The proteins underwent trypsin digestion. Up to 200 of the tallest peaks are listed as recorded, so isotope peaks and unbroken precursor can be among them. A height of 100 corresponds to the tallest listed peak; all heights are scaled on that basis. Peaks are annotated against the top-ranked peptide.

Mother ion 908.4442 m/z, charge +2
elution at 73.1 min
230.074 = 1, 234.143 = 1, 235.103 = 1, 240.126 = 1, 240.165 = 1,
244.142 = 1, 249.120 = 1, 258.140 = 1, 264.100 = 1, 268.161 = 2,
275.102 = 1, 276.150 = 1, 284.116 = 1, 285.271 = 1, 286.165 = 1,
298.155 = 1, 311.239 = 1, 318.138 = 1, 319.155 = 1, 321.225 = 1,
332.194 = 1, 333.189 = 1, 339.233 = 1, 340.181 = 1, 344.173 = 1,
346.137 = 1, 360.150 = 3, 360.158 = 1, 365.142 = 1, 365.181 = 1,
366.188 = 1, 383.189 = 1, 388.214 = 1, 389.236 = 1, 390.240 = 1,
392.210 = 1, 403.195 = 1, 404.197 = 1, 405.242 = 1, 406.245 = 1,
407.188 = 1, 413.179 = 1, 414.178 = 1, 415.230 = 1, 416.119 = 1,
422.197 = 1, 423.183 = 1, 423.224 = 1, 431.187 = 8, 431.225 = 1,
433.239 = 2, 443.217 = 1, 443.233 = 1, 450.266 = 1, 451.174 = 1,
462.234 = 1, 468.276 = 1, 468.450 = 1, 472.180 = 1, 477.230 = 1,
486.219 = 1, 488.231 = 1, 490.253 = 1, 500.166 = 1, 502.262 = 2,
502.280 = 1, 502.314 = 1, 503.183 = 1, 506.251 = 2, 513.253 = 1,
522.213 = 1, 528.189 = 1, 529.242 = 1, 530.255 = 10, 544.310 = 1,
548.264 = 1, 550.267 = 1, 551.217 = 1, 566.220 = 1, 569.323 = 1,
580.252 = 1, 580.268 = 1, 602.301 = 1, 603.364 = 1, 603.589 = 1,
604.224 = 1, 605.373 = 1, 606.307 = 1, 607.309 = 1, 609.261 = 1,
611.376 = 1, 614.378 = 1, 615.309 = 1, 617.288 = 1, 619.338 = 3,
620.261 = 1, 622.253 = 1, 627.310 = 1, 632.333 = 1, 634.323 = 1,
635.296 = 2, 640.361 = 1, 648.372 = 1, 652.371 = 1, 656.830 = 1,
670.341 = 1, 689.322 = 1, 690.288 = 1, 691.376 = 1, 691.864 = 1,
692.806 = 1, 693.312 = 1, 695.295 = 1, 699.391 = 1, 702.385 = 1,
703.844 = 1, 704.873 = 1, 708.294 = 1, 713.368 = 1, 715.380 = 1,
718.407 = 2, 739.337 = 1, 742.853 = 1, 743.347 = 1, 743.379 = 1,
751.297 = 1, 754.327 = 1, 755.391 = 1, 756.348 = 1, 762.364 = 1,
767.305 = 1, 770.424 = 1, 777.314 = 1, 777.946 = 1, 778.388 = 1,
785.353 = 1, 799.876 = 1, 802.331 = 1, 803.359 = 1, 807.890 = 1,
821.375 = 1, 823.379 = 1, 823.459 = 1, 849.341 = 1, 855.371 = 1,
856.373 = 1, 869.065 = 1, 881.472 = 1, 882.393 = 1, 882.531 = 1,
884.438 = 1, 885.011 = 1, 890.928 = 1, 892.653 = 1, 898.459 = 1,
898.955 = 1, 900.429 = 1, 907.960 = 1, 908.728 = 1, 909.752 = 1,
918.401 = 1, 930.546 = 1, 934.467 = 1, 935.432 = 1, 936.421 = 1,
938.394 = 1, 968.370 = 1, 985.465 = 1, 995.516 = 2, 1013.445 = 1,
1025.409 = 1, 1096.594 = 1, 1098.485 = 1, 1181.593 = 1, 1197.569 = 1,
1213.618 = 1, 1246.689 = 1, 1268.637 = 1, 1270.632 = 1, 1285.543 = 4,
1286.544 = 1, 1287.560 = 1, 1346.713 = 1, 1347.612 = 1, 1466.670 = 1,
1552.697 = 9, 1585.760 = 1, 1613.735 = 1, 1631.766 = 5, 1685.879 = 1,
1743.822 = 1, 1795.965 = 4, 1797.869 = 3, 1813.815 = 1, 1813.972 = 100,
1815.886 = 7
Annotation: y2 +SK = 234.143 | y4 +SA = 392.210 | y5 +N = 506.251 | y6 +L = 619.338 | y7 +V = 718.407 | y8 +Y = 881.472 | y9 +N = 995.516 | y10 +W = 1181.593 | y11 +S = 1268.637 | y13^2 +TD = 742.853 | y14 +F = 1631.766 | b3 +AIF = 332.194 | b4 +T = 433.239 | b5 +D = 548.264 | b6 +S = 635.296 | b7 +W = 821.375 | b8 +N = 935.432 | b9 +Y = 1098.485 | b10 +V = 1197.569 | y6-NH3 = 602.301 | y13-H2O = 1466.670 | y14-H2O = 1613.735 | b4-H2O = 415.230 | b5-H2O = 530.255 | b6-H2O = 617.288 | b7-H2O = 803.359 | b8-NH3 = 918.401 | a6 = 607.309 | precursor = 1815.886
Ranked matches:
  AIFTDSWNYVLNSASK, probability 0.99
Modified residues: none | Error: -5.5 ppm | Intensity explained: 21% | Bond coverage: 12 of 15 | Precursor neutral mass: 1814.874 Da | Order taken from the database: A1-I2, S13-A14, S15-K16
Probably co-isolated: DFPAVPYSGWDFNDGK (2+), giving b3 = 360.150 | b4 = 431.187 | y5 = 580.268 | b6 = 627.310 | y6 = 695.295 | y8 = 938.394 | y11 = 1285.543 | y14 = 1552.697